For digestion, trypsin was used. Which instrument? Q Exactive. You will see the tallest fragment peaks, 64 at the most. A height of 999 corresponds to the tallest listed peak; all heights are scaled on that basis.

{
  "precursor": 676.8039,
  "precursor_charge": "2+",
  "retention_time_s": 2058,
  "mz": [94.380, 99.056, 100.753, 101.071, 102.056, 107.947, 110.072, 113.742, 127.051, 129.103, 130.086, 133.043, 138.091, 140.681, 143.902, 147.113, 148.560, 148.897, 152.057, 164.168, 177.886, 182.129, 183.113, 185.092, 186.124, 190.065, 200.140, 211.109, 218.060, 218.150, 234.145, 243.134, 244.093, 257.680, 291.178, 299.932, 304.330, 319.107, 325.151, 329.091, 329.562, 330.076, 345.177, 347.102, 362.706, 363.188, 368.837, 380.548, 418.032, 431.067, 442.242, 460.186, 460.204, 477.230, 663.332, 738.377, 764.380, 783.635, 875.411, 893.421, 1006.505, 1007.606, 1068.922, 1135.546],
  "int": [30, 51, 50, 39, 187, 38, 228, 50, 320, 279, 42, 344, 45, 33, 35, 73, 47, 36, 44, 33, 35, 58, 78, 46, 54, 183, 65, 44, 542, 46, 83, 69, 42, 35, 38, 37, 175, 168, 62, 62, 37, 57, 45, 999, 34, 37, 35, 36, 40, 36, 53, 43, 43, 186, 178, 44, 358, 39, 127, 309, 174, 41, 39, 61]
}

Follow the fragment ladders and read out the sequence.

The neutral mass is 1351.593 Da for the 2+ precursor at m/z 676.8039.

Reading the y ions from the C-terminus, with water plus a proton (19.018) as the start:
y1 147.113: +128.095 = K
y2 234.145: +87.032 = S
y3 363.188: +129.043 = E
y4 477.230: +114.042 = N
y6 663.332: +186.102 = a gap that fits S + V (order open)
y7 764.380: +101.048 = T
y8 893.421: +129.041 = E
y9 1006.505: +113.084 = L/I
y10 1135.546: +129.041 = E
Delta mass, final y ion to intact peptide (MH+): 217.05 = a gap that fits C(+57.02) + G (order open)

Reading from the N-terminal end, the b series starts at a proton (1.007):
b2 218.060: +217.053 = a gap that fits C(+57.02) + G (order open)
b3 347.102: +129.042 = E
b4 460.186: +113.084 = L/I

Sequence with mass gaps: [217.053 Da]ELET[186.102 Da]NESK. L stands for leucine or isoleucine, which have the same mass.

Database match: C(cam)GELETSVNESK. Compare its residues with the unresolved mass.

- C(cam)G: calculated 217.052, observed 217.053
- SV: calculated 186.100, observed 186.102
Its calculated mass is 1351.593 Da, and the precursor gives 1351.593.

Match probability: 99%
Peak labels:
- 102.056: Imm-E
- 129.103: y1-H2O+
- 130.086: y1-NH3+
- 133.043: a1+
- 147.113: y1+
- 190.065: a2+
- 218.060: b2+
- 234.145: y2+
- 243.134: internal EL
- 244.093: internal NE
- 319.107: a3+
- 329.091: b3-H2O+
- 345.177: y3-H2O+
- 347.102: b3+
- 363.188: y3+
- 460.186: b4+
- 460.204: y4-NH3+
- 477.230: y4+
- 663.332: y6+
- 764.380: y7+
- 875.411: y8-H2O+
- 893.421: y8+
- 1006.505: y9+
- 1135.546: y10+